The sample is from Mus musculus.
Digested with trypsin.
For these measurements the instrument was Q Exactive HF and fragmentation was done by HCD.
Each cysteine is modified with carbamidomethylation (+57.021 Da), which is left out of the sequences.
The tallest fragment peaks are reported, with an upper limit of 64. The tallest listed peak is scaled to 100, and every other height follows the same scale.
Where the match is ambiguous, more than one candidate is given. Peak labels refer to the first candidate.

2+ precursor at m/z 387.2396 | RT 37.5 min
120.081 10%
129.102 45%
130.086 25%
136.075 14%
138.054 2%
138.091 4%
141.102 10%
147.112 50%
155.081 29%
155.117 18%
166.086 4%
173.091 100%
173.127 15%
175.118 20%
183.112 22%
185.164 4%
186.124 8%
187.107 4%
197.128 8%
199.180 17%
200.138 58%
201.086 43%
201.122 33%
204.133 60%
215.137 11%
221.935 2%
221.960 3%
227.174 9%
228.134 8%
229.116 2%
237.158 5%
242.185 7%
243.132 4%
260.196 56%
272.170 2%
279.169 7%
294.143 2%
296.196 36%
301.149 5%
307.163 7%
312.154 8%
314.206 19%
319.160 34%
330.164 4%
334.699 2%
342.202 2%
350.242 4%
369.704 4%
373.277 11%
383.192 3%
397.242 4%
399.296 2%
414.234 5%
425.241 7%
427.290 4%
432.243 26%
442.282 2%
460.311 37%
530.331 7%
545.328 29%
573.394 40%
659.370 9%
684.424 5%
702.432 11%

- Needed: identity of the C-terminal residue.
  Lysine [K].

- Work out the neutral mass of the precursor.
  772.465 Da [(m/z − 1.00728) × 2].

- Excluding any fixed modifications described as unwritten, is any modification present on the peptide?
  Modifications to report: none.

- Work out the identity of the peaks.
  147.112 = y1 | 260.196 = y2 | 373.277 = y3 | 460.311 = y4 | 573.394 = y5 | 702.432 = y6 | 201.086 = b2 | 129.102 = y1-H2O | 130.086 = y1-NH3 | 242.185 = y2-H2O | 684.424 = y6-H2O | 383.192 = b4-H2O | 173.091 = a2 | 296.196 = internal-ISI-H2O | 312.154 = internal-EIS-H2O | 314.206 = internal-ISI | 330.164 = internal-EIS | 427.290 = internal-ISII

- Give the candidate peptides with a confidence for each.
  1. AEISIIK - confident, 98%